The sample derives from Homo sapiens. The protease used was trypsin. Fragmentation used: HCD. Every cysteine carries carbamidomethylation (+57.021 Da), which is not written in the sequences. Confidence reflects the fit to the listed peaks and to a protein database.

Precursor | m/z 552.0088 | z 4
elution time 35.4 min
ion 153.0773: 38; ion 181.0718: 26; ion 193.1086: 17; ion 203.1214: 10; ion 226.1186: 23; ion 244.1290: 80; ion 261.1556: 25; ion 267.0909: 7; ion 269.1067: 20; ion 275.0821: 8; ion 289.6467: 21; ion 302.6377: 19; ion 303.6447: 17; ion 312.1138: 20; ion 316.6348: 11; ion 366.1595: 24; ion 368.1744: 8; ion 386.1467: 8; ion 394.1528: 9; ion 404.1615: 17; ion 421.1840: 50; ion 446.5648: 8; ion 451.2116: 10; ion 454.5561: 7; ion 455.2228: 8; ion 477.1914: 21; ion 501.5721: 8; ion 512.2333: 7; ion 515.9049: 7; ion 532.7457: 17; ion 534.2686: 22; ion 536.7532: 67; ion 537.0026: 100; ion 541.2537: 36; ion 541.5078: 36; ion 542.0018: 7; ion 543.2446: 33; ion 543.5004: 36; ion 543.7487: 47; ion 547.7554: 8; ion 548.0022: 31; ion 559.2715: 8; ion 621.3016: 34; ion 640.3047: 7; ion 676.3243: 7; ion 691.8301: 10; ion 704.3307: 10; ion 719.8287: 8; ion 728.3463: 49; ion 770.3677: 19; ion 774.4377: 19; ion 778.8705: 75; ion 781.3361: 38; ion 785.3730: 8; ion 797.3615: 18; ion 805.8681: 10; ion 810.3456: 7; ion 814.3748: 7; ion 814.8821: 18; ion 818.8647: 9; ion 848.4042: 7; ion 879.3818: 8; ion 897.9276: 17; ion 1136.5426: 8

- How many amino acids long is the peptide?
  It has 18 residues.

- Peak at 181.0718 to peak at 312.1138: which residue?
  The gap equals 131.0420 and corresponds to methionine (M), which has a residue mass of 131.0405.

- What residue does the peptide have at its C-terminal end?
  K = lysine.

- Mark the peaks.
  261.16 is y2 +NK, 421.18 is y3 +C, 534.27 is y4 +I, 621.30 is y5 +S, 781.34 is y6 +C, 728.35 is y12 2+, 778.87 is y13 2+ +T, 897.93 is y15 2+ +TH, 181.07 is b1 +[Carbamyl]-H, 312.11 is b2 +M, 512.23 is b4 +VT, 244.13 is y2-NH3, 404.16 is y3-NH3, 302.64 is y5-NH3 2+, 719.83 is y12-NH3 2+, 770.37 is y13-NH3 2+, 640.30 is b11-NH3 2+, 704.33 is b12-NH3 2+, 153.08 is a1, 547.76 is precursor-NH3 4+, 275.08 is internal CN

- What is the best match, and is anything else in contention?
  [Carbamyl]-HMVTHTGVRAYQCSICNK (0.99)